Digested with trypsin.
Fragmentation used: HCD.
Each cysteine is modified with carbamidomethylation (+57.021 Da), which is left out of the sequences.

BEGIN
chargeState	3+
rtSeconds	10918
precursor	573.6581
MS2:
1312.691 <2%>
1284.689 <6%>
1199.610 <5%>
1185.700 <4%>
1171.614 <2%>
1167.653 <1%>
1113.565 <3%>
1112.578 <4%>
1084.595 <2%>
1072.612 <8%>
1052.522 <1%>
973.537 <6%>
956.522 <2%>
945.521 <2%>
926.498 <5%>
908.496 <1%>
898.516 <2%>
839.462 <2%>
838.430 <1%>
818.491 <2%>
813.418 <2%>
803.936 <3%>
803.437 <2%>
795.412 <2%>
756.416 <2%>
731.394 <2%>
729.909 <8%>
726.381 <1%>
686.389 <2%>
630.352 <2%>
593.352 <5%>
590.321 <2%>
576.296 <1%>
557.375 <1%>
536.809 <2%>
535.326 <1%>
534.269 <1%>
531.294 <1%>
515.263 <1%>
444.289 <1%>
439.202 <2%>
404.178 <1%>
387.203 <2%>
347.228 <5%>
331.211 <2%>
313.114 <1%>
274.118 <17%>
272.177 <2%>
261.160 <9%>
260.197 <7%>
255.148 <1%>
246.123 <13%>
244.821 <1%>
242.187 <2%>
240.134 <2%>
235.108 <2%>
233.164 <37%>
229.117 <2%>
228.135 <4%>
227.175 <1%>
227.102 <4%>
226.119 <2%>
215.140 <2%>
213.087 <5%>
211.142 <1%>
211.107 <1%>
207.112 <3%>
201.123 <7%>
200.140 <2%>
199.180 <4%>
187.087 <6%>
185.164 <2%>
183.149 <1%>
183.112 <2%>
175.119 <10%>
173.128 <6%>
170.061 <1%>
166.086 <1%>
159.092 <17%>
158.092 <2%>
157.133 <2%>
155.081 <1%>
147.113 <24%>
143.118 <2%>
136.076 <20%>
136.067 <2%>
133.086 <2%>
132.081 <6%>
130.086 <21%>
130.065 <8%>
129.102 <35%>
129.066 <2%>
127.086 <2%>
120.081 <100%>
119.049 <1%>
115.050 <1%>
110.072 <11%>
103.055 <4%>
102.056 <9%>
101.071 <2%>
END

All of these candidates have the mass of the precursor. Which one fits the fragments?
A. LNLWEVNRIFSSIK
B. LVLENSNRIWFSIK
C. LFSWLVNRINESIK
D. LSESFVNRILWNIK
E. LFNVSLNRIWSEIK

Choice C, LFSWLVNRINESIK.

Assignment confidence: very high
Peak labels: 102.056 imm(E), 120.081 imm(F), 129.102 y(1)-H2O, 130.086 y(1)-NH3, 147.113 y(1), 159.092 imm(W), 173.128 int SI-CO, 183.112 int SI-H2O, 200.140 int IN-CO, 201.123 int SI, 207.112 int FS-CO, 228.135 int IN, 233.164 a(2), 235.108 int FS, 242.187 y(2)-H2O, 246.123 int SW-CO, 260.197 y(2), 261.160 b(2), 274.118 int SW, 347.228 y(3), 387.203 int SWL, 534.269 b(4), 536.809 y(9)^2, 590.321 y(5), 593.352 y(10)^2, 686.389 y(11)^2, 729.909 y(12)^2, 803.437 y(13)^2, 803.936 y(13)^2 isotope, 956.522 y(8)-NH3, 973.537 y(8), 1072.612 y(9), 1185.700 y(10)